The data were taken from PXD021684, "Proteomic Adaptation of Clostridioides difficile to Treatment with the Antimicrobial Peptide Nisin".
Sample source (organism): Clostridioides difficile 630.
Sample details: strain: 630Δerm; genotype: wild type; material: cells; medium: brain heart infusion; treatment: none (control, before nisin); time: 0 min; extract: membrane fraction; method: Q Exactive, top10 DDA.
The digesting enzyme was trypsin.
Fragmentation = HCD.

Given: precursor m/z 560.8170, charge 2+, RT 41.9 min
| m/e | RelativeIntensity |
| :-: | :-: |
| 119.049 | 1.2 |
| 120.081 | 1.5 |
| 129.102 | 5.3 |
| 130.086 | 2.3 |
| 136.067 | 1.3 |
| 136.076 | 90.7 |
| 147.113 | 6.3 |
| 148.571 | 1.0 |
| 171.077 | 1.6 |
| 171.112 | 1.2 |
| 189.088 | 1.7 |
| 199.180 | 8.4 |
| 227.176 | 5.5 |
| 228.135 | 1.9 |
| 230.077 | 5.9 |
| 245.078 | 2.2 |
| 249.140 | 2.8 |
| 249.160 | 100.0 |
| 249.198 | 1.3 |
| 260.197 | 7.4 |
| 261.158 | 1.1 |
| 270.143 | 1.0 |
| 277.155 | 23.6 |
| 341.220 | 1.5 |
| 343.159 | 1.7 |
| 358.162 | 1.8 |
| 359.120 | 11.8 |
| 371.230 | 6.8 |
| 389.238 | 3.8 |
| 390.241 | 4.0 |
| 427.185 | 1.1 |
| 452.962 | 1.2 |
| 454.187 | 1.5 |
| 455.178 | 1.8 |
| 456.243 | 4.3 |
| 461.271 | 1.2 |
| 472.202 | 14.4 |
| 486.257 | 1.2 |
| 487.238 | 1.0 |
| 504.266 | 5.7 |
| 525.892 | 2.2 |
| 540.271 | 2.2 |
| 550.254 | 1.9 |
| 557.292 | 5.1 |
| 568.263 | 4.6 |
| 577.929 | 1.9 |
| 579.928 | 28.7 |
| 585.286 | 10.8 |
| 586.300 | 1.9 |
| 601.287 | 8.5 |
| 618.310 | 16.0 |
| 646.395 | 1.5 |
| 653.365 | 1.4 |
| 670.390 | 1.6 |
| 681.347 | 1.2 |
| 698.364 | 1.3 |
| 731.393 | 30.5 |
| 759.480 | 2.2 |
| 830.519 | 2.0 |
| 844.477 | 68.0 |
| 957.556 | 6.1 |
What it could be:
* YILLNDEIK (firm)
Elemental formula: C52H85N11O16
Monoisotopic mass: 1119.6176 Da
Matched intensity: 83%
Protein match: Phage protein (CD630_09050, Q18A99)
Protein positions: 85-93
Order not shown by the fragments: none
Assigned peaks:
147.113	y1
260.197	y2
389.238	y3
504.266	y4
618.310	y5
731.393	y6
844.477	y7
957.556	y8
277.155	b2
390.241	b3
129.102	y1-H2O
130.086	y1-NH3
371.230	y3-H2O
486.257	y4-H2O
487.238	y4-NH3
601.287	y5-NH3
249.160	a2
199.180	internal-IL-CO
227.176	internal-IL
228.135	internal-LN
230.077	internal-ND
245.078	internal-DE
341.220	internal-LLN
343.159	internal-LND
358.162	internal-DEI
359.120	internal-NDE
456.243	internal-LLND
472.202	internal-LNDE
136.076	imm. Y